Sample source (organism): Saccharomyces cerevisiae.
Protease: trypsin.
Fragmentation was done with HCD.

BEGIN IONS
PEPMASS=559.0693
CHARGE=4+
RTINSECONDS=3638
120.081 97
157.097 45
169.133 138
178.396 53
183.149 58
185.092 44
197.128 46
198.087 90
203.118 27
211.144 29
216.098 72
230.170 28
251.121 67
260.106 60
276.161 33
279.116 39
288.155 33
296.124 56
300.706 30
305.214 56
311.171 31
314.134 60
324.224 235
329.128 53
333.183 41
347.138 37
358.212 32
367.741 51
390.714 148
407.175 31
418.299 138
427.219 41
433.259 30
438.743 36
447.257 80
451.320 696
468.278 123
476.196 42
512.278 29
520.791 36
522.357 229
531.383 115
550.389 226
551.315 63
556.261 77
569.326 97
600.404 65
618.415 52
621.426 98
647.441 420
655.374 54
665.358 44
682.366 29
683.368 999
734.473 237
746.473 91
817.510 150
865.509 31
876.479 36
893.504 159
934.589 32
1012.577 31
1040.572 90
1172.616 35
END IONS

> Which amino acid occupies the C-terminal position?
The residue is lysine (K).

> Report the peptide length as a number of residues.
14 amino acid residues.

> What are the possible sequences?
(+304.21)-YTNPLFMQSISPVK(+304.21)
Assignment confidence: 0.99

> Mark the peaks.
immonium F	120.081
internal SP-CO	157.097
internal PV-CO	169.133
internal PL-CO	183.149
internal SP	185.092
internal PV	197.128
internal TN-H2O	198.087
internal PL	211.144
internal TN	216.098
internal FM-CO	251.121
internal MQ	260.106
internal FM	279.116
internal SIS	288.155
tag ion	305.214
y3^2	324.224
internal MQS-H2O	329.128
internal MQS	347.138
internal PLF	358.212
y4^2	367.741
internal FMQ	407.175
y1	451.320
b1	468.278
y2	550.389
b2-H2O	551.315
b2	569.326
y3	647.441
a3	655.374
b3-H2O	665.358
b3	683.368
y4	734.473
a5	865.509
b5-NH3	876.479
b5	893.504
y6	934.589
a6	1012.577
b6	1040.572

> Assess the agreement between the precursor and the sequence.
The m/z calculates to 559.0691, so the error is +0.3 ppm.

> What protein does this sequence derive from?
SRP-independent targeting protein 3 (PHO88, P38264), residues 115 to 128.